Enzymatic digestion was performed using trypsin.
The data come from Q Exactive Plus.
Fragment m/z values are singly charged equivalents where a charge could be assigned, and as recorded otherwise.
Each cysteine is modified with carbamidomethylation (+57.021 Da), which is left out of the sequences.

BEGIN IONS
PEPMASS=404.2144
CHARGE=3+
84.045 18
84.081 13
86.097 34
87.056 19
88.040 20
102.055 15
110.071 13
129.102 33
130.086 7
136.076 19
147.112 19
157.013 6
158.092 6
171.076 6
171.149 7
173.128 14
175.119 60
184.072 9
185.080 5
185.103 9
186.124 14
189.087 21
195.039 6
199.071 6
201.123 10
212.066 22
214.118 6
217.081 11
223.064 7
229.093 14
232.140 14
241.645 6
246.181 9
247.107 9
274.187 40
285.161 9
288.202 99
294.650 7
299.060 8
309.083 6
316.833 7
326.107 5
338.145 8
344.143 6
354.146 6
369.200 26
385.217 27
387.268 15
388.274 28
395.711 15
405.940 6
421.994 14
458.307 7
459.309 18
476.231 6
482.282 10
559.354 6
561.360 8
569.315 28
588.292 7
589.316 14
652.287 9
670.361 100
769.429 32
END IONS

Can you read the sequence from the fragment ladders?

The neutral mass calculated from the precursor m/z 404.2144 and charge 3+ is 1209.621 Da.

The y ladder begins at 19.018 (water plus a proton) and is read from the C-terminus:
y1 175.119: +156.101 = R
y2 232.140: +57.021 = G
y3 369.200: +137.060 = H
y4 482.282: +113.082 = L/I
y5 569.315: +87.033 = S
y6 670.361: +101.046 = T
y7 769.429: +99.068 = V
From the last y ion to the whole peptide (MH+): 441.20 = residues left unassigned

So far the sequence reads <441.20>VTSLHGR, with masses in place of the unread parts. Leu and Ile weigh the same, so both are written L.

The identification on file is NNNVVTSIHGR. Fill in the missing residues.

NNNV accounts for the 441.20 gap (calc. 441.197).
Peptide mass: 1209.621 Da (calculated).

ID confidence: 99%
Peaks accounted for: imm. L/I = 86.10, a1 = 87.06, imm. H = 110.07, y1-NH3 = 158.09, int TS-H2O = 171.08, int VT-CO = 173.13, y1 = 175.12, y3 2+ = 185.10, int NV-CO = 186.12, int TS = 189.09, int VT = 201.12, b2-NH3 = 212.07, int NV = 214.12, b2 = 229.09, y2 = 232.14, y4 2+ = 241.65, y5 2+ = 285.16, b3-NH3 = 326.11, y3 = 369.20, y7 2+ = 385.22, y4 = 482.28, y5 = 569.32, y6 = 670.36, y7 = 769.43